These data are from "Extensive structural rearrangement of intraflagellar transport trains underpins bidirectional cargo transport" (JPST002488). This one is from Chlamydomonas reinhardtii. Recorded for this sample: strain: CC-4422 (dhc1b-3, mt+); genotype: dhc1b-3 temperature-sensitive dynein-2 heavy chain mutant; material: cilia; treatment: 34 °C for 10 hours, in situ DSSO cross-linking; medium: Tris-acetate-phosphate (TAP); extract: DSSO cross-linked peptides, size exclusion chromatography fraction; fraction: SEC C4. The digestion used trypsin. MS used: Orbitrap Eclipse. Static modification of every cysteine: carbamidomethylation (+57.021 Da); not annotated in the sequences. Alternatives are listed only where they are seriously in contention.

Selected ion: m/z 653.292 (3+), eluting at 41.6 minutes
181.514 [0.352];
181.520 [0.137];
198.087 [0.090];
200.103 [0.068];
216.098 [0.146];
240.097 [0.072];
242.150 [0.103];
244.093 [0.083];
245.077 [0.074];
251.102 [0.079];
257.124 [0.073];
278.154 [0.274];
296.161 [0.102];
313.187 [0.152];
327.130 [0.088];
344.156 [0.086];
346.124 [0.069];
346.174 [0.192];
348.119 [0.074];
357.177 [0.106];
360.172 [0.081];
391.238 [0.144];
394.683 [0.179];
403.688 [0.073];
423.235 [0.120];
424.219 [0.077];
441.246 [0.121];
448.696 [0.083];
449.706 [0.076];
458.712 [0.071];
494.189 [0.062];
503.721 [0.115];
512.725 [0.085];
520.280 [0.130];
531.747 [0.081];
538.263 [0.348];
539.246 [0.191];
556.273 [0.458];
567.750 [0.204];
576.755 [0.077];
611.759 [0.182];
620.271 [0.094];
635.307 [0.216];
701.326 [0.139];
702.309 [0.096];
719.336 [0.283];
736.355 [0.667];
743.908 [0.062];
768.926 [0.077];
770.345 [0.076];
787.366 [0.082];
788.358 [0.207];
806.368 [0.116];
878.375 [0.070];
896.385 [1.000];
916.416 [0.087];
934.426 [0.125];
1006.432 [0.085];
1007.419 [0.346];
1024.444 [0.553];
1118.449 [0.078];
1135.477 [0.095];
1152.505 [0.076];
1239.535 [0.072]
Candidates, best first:
#1 QALQDYSQQCTDELMK (99%)
Formula: C80H128N22O31S2 | Calculated monoisotopic mass: 1956.8557 Da | Matched intensity: 82% | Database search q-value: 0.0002 | Protein: Dynein axonemal heavy chain 7 (CHLRE_05g244250v5, A0A2K3DSC5) | Position in protein: 1484-1499 | Taxon: Chlamydomonas reinhardtii | Precursor neutral mass: 1956.854 Da | Order not shown by the fragments: Q1-A2, M15-K16
Matched peaks: 198.087 int SQ-H2O; 200.103 b2+; 216.098 int SQ; 242.150 int LQ; 244.093 int QD; 245.077 int DE; 251.102 int YS; 257.124 int QQ; 278.154 y2+; 296.161 b3-NH3+; 313.187 b3+; 344.156 int SQQ; 346.124 int TDE; 357.177 int LQD; 360.172 y6-NH3++; 391.238 y3+; 423.235 b4-H2O+; 424.219 b4-NH3+; 441.246 b4+; 448.696 y7++; 494.189 int QDYS; 503.721 y8-H2O++; 512.725 y8++; 520.280 y4+; 538.263 b5-H2O+; 539.246 b5-NH3+; 556.273 b5+; 567.750 y9-H2O++; 576.755 y9++; 611.759 y10-NH3++; 620.271 y10++; 635.307 y5+; 701.326 b6-H2O+; 702.309 b6-NH3+; 719.336 b6+; 736.355 y6+; 788.358 b7-H2O+; 806.368 b7+; 878.375 y7-H2O+; 896.385 y7+; 916.416 b8-H2O+; 934.426 b8+; 1006.432 y8-H2O+; 1007.419 y8-NH3+; 1024.444 y8+; 1135.477 y9-NH3+; 1152.505 y9+; 1239.535 y10+